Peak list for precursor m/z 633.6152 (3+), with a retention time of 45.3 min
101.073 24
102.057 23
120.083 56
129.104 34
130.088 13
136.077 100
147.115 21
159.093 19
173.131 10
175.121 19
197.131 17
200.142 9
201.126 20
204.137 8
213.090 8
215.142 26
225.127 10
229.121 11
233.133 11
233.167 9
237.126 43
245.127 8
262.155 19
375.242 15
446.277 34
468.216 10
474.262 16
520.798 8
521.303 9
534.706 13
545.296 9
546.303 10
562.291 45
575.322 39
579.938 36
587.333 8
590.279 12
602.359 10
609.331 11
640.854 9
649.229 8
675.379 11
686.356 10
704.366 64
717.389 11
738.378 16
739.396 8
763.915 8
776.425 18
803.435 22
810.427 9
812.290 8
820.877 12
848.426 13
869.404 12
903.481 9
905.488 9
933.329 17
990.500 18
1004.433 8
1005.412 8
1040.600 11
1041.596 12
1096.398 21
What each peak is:
m/z 102.057: imm E
m/z 136.077: imm Y
m/z 175.121: y1
m/z 237.126: a2
m/z 245.127: y2-NH3
m/z 262.155: y2
m/z 375.242: y3
m/z 446.277: y4
m/z 575.322: y5
m/z 686.356: y6-H2O
m/z 704.366: y6
m/z 803.435: y7
m/z 933.329: b8
m/z 1096.398: b9
Top candidate: TYDN(+0.98)HDDAYVEEALSR
Conf.: 90%
Modifications: deamidation on N4; Chemical formula: C80H115N21O33; Explained intensity: 38%; Backbone bonds with an ion: 8 of 15; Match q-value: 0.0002; Precursor neutral mass: 1897.824 Da

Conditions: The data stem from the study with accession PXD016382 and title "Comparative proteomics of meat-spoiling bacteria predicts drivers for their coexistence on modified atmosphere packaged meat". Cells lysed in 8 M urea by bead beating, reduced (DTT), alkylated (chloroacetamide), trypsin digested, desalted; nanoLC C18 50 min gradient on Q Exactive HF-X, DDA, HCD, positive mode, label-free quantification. Conditions of this sample: material: bacterial cells; medium: meat simulation medium; time: exponential growth phase. Proteins were proteolysed with trypsin. For these measurements the instrument was Q Exactive HF-X and fragmentation was done by HCD.